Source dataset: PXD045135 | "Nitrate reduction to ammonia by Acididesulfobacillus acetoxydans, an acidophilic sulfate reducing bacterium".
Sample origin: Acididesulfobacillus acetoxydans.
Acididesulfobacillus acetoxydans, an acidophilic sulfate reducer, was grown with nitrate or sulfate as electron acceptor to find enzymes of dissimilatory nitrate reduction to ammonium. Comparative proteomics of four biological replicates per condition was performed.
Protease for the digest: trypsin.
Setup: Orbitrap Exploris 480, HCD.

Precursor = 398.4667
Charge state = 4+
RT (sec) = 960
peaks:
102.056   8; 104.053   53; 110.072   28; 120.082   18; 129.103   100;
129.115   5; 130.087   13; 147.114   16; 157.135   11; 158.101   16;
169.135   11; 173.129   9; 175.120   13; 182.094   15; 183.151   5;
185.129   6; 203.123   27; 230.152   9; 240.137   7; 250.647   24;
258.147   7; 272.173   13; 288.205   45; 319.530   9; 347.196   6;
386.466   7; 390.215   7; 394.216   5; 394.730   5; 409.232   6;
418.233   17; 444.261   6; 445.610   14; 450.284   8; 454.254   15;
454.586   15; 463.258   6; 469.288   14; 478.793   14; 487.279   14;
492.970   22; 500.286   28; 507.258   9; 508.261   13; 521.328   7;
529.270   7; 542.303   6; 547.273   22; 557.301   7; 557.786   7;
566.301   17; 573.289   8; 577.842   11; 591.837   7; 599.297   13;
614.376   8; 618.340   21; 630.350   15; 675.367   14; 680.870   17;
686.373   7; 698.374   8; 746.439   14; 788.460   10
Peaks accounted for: 147.114 [y1 +K], 347.196 [y3 +AE], 418.233 [y4 +A], 547.273 [y5 +E], 675.367 [y6 +K], 788.460 [y7 +L], 394.730 [y7²⁺], 444.261 [y8²⁺ +V], 566.301 [y10²⁺ +ED], 630.350 [y11²⁺ +K], 680.870 [y12²⁺ +T], 454.254 [y12³⁺], 487.279 [y13³⁺ +V], 129.103 [y1-H2O], 130.087 [y1-NH3], 258.147 [y2-H2O], 529.270 [y5-H2O], 557.301 [y10-H2O²⁺], 557.786 [y10-NH3²⁺], 203.123 [a2], 394.216 [prec-NH3⁴⁺], 102.056 [imm E], 104.053 [imm M], 454.586 [y12³⁺ 13C]
Match: MVTKEDVLKEAAEK [high, 99%]
Modified residues: none | Chemical formula: C68H119N17O24S | Explained intensity: 46% | Bond coverage: 11 of 13 | Neutral mass: 1589.838 Da | Order not fixed by the main ion series: E5-D6, A12-E13